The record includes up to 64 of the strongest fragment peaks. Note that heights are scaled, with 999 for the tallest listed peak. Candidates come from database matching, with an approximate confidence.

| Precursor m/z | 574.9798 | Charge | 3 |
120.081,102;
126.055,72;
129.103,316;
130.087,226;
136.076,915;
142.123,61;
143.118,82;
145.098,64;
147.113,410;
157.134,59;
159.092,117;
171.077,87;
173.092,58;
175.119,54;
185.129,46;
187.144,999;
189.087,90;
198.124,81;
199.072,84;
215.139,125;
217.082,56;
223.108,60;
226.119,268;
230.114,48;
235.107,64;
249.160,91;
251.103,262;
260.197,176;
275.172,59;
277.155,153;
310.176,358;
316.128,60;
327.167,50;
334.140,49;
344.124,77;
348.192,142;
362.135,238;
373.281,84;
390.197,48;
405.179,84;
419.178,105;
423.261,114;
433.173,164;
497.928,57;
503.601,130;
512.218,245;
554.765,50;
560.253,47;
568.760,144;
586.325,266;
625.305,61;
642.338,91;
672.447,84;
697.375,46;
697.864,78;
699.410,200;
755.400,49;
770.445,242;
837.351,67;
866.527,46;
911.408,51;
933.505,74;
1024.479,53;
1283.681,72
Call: TIPQASSDGH[Carbamidomethyl]WIIIK 65%; else TIPQASSD[Carbamidomethyl]GHWIIIK 10%; else something else 25%
Same sequence; the site is what is uncertain.
Annotated peaks for the leading candidate: 129.103 y1-H2O; 130.087 y1-NH3; 147.113 y1; 159.092 imm. W; 187.144 y3++; 215.139 b2; 260.197 y2; 373.281 y3; 503.601 y13+++; 642.338 y11++; 672.447 y5; 697.864 y12-NH3++; 866.527 y6; 1283.681 y11

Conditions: Digestion was done with trypsin. Analysis was carried out on Q Exactive HF.